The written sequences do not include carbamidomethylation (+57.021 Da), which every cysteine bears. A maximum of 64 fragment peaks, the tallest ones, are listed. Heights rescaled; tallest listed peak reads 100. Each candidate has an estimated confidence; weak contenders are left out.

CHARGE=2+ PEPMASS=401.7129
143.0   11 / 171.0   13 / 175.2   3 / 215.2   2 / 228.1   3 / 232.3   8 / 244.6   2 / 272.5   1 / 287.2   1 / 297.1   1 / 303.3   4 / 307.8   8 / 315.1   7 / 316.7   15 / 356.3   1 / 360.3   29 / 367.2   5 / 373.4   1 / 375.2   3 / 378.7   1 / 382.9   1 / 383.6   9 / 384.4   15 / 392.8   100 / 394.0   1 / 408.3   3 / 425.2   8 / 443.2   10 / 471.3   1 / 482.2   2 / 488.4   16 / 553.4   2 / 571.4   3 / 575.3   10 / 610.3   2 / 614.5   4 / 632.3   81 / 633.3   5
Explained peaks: a2 143.0; b2 171.0; y1 175.2; b3 228.1; y2 232.3; y3 303.3; y7-H2O++ 307.8; b4 315.1; y7++ 316.7; y4 360.3; precursor-H2O++ 392.8; b5-H2O 425.2; b5 443.2; y5 488.4; b7-H2O 553.4; b7 571.4; y6 575.3; y7-H2O 614.5; y7 632.3; y7 isotope 633.3
Match: GLGSQGAGR, probability 99%
Chemical formula: C31H55N13O12
Theoretical neutral mass: 801.4093 Da
Mass error: +2.4 ppm
Matched intensity: 87%
Bonds covered: 7 of 8
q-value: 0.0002
Measured neutral mass: 801.411 Da
Residues whose order the peaks leave open: G1-L2

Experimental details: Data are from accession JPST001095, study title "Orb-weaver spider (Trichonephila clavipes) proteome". Organism: Trichonephila clavipes. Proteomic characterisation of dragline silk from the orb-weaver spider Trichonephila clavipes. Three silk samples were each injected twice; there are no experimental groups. Sample conditions: material: dragline silk. Digestion: trypsin. The measurements were made on LTQ Orbitrap. Fragment m/z values are accurate only to about 0.5.